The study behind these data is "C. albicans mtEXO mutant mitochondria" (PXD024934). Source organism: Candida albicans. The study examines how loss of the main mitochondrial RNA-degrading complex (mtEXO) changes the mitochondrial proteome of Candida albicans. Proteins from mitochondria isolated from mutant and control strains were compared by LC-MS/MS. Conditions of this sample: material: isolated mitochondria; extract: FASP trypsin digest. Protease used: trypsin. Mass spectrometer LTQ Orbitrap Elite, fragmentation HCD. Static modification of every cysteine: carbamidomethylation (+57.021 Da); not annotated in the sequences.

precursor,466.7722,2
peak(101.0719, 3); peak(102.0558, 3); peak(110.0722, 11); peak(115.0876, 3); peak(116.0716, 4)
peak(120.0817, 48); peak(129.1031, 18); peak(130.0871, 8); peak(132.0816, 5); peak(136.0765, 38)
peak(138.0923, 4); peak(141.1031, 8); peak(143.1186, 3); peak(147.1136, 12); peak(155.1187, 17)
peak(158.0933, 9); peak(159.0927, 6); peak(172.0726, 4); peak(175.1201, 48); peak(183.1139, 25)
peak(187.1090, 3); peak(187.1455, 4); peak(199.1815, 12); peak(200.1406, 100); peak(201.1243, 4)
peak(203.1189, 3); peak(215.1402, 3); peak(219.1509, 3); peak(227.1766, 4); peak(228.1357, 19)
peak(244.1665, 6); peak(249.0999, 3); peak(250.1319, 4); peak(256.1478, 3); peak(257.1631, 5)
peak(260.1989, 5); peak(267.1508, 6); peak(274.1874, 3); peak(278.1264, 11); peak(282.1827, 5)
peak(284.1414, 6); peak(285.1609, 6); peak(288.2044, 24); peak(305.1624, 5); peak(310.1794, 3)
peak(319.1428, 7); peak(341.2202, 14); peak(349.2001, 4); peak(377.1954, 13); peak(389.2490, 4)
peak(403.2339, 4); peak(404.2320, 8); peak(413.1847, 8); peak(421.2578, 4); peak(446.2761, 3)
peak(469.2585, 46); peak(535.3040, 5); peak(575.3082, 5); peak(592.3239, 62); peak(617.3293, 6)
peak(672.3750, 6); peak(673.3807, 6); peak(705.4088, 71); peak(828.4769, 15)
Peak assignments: a2 at 200.1406; y6 at 705.4088; y5 at 592.3239; immonium F at 120.0817; y1 at 175.1201; b2 at 228.1357; b3 at 341.2202; internal LL-CO at 199.1815; y1-NH3 at 158.0933; y3-NH3 at 404.2320; internal GNF at 319.1428; y2-NH3 at 257.1631; y4 at 535.3040; internal GN at 172.0726; internal LL at 227.1766; y3 at 421.2578; y2 at 274.1874
Candidate sequences:
1. NLLGNFVR | very high
Modifications: none
Elemental formula: C42H69N13O11
Precursor error: +6.3 ppm
Explained intensity: 52%
Bonds covered: 6 of 7
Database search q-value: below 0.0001
Residues the ladder does not order: N1-L2